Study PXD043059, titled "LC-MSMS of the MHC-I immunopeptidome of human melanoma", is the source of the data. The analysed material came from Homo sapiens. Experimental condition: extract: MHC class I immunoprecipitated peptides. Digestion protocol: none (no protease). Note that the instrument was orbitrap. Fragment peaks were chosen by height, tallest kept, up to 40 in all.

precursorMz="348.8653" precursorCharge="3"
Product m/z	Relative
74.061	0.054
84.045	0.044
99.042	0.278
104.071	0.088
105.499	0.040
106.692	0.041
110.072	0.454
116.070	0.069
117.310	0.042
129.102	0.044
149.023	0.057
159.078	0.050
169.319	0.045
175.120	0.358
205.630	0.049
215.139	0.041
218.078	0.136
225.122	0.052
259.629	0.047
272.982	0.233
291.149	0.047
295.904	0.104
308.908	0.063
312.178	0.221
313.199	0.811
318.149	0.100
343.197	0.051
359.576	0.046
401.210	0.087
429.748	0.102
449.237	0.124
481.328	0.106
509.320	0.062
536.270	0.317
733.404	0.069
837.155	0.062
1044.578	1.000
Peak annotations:
y_1	175.120
y_2	312.178
y_3	449.237
y_3^2	225.122
y_4	536.270
b_3	313.199
b_4^2	205.630
b_5	509.320
y_4-18^2	259.629
a_5	481.328
prec	1044.578
imm. H	110.072
Rank 1: RVGPVSHHR
ID confidence: 99%
Competing matches: none
Mods: none
Molecular formula: C44H73N19O11
Calculated monoisotopic mass: 1043.5737 Da
Cleavages seen: 6 of 8
Neutral mass: 1043.574 Da